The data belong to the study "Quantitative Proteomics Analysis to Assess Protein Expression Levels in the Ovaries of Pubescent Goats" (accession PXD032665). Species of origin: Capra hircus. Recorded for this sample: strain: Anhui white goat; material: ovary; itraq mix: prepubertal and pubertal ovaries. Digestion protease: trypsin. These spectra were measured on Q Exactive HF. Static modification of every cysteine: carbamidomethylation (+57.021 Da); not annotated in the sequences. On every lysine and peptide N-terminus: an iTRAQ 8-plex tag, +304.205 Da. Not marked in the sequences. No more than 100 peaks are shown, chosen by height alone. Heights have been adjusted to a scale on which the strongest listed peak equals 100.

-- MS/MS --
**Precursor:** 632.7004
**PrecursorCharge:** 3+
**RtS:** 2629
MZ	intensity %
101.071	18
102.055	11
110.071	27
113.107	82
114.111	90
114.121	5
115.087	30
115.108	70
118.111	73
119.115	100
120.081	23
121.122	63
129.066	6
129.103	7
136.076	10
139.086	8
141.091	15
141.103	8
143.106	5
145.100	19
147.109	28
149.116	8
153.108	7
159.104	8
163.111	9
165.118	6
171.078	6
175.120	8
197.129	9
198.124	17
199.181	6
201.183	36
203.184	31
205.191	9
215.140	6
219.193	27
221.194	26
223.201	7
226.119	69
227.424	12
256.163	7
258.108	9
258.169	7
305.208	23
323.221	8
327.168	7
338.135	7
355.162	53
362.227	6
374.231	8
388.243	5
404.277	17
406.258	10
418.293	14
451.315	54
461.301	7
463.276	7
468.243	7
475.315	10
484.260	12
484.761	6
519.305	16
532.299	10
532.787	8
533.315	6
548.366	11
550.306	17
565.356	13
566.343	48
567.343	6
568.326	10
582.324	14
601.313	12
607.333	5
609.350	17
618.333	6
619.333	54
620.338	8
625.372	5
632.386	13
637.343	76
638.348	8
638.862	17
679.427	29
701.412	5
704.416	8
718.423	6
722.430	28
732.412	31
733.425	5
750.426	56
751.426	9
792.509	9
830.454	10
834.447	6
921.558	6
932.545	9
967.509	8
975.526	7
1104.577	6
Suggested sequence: TGSSIPQELLDK 0.99
PTMs: only the fixed ones
Chemical formula: C69[13C]14H142N20[15N]2O27
Calculated monoisotopic mass: 1895.0825 Da
Error: -1.7 ppm
Explained intensity: 57%
Bond coverage: 10 of 11
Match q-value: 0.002
Observed mass: 1895.079 Da
Annotated peaks: 451.315 -> y1 +K, 566.343 -> y2 +D, 679.427 -> y3 +L, 792.509 -> y4 +L, 921.558 -> y5 +E, 406.258 -> b1 +T, 463.276 -> b2 +G, 550.306 -> b3 +S, 637.343 -> b4 +S, 750.426 -> b5 +I, 975.526 -> b7 +PQ, 1104.577 -> b8 +E, 388.243 -> y4-NH3++, 532.299 -> b3-H2O, 619.333 -> b4-H2O, 732.412 -> b5-H2O, 609.350 -> a4, 722.430 -> a5, 355.162 -> internal PQE, 468.243 -> internal IPQE, 101.071 -> imm Q, 102.055 -> imm E, 305.208 -> tag ion, 113.107 -> reporter, 114.111 -> reporter, 114.121 -> reporter, 115.108 -> reporter, 118.111 -> reporter, 119.115 -> reporter, 121.122 -> reporter, 567.343 -> y2 isotope, 620.338 -> b4-H2O isotope, 638.348 -> b4 isotope, 751.426 -> b5 isotope